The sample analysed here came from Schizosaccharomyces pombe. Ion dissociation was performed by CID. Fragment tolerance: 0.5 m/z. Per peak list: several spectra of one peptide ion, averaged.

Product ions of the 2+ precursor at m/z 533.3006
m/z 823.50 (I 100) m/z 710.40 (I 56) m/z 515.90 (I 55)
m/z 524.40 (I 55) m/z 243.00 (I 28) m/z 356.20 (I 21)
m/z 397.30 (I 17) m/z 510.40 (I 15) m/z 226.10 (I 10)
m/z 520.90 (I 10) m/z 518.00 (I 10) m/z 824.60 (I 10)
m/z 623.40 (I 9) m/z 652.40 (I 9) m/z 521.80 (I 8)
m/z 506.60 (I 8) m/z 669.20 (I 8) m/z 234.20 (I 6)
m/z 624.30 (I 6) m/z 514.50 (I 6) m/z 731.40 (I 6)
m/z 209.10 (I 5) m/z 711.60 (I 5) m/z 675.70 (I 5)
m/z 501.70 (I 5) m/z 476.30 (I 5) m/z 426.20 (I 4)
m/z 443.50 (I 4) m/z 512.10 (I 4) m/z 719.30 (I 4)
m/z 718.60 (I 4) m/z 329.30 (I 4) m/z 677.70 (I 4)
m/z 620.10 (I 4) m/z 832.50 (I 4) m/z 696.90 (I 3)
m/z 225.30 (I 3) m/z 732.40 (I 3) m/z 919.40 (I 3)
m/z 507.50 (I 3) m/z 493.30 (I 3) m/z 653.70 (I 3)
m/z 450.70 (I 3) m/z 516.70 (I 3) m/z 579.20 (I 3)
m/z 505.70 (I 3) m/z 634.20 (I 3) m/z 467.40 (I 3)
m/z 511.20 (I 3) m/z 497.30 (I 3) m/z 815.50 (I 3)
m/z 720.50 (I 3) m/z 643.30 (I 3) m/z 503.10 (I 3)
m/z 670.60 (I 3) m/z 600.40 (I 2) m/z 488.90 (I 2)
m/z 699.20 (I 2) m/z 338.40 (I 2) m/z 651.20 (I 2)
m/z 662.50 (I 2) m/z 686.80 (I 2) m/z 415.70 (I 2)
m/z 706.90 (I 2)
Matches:
#1 NQISLLYSK | 0.99
Calculated mass: 1064.5866 Da
Intensity explained: 61%
Backbone bonds with an ion: 7 of 8
Protein match: Meiotically up-regulated gene 166 protein (mug166, O94664)
Position in protein: 190-198
Labelled peaks: 823.50: y7, 710.40: y6, 524.40: precursor-H2O 2+, 243.00: b2, 356.20: b3, 397.30: y3, 510.40: y4, 226.10: b2-NH3, 824.60: y7 isotope, 623.40: y5, 652.40: b6-NH3, 234.20: y2, 711.60: y6 isotope, 426.20: b4-NH3, 832.50: b7, 919.40: b8, 493.30: y4-NH3, 511.20: y4 isotope, 815.50: b7-NH3